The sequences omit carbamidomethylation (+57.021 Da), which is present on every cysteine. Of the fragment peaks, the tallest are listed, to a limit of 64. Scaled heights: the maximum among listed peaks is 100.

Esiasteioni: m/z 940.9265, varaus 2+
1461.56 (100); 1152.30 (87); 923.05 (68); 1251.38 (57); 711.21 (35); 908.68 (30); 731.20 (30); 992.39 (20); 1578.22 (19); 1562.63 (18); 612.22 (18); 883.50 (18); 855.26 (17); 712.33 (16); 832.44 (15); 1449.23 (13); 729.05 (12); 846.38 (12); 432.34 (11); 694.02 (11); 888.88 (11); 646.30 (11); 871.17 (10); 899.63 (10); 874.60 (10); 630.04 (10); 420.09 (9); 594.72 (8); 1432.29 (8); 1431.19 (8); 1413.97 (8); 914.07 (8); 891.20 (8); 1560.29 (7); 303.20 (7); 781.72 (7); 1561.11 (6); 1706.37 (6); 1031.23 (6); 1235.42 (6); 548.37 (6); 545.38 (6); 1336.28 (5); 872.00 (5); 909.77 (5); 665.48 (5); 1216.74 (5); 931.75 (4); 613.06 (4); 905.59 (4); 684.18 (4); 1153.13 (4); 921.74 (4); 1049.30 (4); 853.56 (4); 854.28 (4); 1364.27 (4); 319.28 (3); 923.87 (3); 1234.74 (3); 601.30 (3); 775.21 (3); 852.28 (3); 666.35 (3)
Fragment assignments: 303.20 (y2), 432.34 (y3), 545.38 (y4), 646.30 (y5), 775.21 (y6), 832.44 (y7), 992.39 (y8), 1152.30 (y9), 1251.38 (y10), 1461.56 (y12), 731.20 (y12^2+), 1562.63 (y13), 781.72 (y13^2+), 855.26 (y14^2+), 420.09 (b4), 630.04 (b6), 729.05 (b7), 1049.30 (b9), 1235.42 (b11), 1336.28 (b12), 846.38 (y14-H2O^2+), 612.22 (b6-H2O), 711.21 (b7-H2O), 871.17 (b8-H2O), 1031.23 (b9-H2O), 931.75 (p-H2O^2+), 872.00 (b8-H2O isotope), 1153.13 (y9 isotope)
Match: NGM(+15.99)TPIVCCGETLEQR
Est. probability: 99%
Modified residues: oxidation on M3
Elemental formula: C74H125N23O28S3
Precursor mass error: +8.4 ppm
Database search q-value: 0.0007
From protein: Triosephosphate isomerase (tpiA, A0A2T5IN60)
Protein's organism: Trichococcus patagoniensis
Precursor neutral mass: 1879.838 Da
Order not shown by the fragments: N1-G2, P5-I6, Q15-R16

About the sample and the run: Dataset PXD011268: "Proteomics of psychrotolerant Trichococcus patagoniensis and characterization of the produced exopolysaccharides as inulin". Species of origin: Trichococcus patagoniensis. The sample: strain: DSM 18806T; material: cells; treatment: growth at 0 °C; extract: French press lysate, in-gel tryptic digest; fraction: gel slice d. Proteolysis: trypsin. Run on LTQ Orbitrap, fragmented with CID. Fragment masses are of low resolution, good to about 0.5 m/z.